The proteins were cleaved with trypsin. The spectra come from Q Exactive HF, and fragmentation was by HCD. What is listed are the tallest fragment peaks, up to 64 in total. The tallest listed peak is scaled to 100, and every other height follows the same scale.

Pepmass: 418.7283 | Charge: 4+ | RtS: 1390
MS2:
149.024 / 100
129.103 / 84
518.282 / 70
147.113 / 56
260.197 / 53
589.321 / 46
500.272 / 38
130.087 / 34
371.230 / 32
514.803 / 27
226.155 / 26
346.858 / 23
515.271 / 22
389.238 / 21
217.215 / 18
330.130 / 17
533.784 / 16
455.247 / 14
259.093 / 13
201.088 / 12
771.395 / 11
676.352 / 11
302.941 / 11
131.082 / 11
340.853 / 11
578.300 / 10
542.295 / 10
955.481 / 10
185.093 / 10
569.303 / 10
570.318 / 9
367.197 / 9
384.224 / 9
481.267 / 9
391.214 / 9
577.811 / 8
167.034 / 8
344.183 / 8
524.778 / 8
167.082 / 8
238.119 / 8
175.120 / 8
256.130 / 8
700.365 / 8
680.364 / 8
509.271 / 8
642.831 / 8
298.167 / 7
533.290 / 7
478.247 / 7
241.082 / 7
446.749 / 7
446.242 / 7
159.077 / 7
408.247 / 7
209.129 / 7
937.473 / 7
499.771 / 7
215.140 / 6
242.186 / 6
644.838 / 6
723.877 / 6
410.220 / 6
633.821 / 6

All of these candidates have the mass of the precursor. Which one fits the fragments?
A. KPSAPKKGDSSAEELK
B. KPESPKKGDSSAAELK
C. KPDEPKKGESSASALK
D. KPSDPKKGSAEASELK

It is A, KPSAPKKGDSSAEELK.

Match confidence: 99%
Assignments: y1 at 147.113, y2 at 260.197, y3 at 389.238, y4 at 518.282, y5 at 589.321, y6 at 676.352, y12^2 at 644.838, y13^2 at 680.364, y14^2 at 723.877, y15^3 at 515.271, b2 at 226.155, b4 at 384.224, b11^2 at 542.295, b12^2 at 577.811, b15^3 at 509.271, y1-H2O at 129.103, y1-NH3 at 130.087, y2-H2O at 242.186, y3-H2O at 371.230, y4-H2O at 500.272, b2-NH3 at 209.129, b4-NH3 at 367.197, b9-NH3^2 at 446.749, b11-H2O^2 at 533.290, b11-NH3^2 at 533.784, b12-NH3^2 at 569.303, b13-NH3^2 at 633.821, internal SA-CO at 131.082, internal SA at 159.077, internal PS-H2O at 167.082, internal PS at 185.093, internal AE at 201.088, internal PSA-H2O at 238.119, internal EE-H2O at 241.082, internal PSA at 256.130, internal EE at 259.093, internal AEE at 330.130